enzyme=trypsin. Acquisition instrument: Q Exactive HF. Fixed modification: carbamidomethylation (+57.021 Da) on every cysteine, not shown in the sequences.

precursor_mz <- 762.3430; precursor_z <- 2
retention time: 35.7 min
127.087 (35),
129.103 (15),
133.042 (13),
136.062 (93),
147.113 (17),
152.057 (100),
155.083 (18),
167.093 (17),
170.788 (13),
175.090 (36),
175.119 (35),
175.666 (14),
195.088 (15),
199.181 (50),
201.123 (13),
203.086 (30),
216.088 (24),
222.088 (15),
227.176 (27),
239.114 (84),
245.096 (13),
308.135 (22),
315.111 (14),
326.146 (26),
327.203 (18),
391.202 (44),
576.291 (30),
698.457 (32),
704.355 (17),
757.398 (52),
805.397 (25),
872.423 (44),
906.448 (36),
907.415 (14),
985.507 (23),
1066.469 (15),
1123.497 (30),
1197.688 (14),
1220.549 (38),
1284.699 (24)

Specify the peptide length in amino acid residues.
Residues: 14.

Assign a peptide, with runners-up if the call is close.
{"AMTPGCTTQACGLR": 0.99}

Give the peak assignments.
175.12 (y(1)), 576.29 (y(5)), 704.36 (y(6)), 805.40 (y(7)), 906.45 (y(8)), 1066.47 (y(9)), 1123.50 (y(10)), 1220.55 (y(11)), 203.09 (b(2)), 175.09 (a(2)), 315.11 (internal-PGC), 133.04 (C(cam) immonium)

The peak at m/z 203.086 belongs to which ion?
Identity of m/z 203.086: b(2) - the first 2 residues (AM), charge 1+.

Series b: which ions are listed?
b2.

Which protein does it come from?
thioredoxin-dependent peroxiredoxin (bcp, B4EY80, Proteus mirabilis), residues 41 to 54.

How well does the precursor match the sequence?
The calculated value is m/z 762.3418, and the resulting error is +1.6 ppm.